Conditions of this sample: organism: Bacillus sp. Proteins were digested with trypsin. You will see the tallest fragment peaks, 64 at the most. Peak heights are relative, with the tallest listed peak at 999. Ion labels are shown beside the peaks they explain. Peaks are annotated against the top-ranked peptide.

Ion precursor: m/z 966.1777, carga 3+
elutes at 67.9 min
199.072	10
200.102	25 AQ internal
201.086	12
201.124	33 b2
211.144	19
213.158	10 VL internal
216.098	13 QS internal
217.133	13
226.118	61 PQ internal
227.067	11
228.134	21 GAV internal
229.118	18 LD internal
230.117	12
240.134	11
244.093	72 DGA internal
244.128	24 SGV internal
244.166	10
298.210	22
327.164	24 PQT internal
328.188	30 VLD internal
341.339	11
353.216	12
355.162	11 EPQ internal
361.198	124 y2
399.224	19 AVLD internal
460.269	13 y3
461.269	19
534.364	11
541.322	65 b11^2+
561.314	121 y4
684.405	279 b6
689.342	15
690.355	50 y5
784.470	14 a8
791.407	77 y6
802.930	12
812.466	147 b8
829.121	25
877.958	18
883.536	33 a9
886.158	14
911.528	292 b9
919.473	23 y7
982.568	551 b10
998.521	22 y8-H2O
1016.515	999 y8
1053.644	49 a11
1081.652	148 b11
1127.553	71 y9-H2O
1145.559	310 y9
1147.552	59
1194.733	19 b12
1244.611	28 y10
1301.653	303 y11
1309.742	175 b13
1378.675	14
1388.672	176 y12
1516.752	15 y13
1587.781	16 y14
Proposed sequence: SLRVLDGAVAVLDAQSGVEPQTETVWR
Match confidence: very strong, 99%
Molecular formula: C126H206N36O42
Theoretical neutral mass: 2895.5090 Da
Mass error: +0.8 ppm
Explained intensity: 93%
Residues whose order the peaks leave open: S1-L2, R3-D6, G7-A8, W26-R27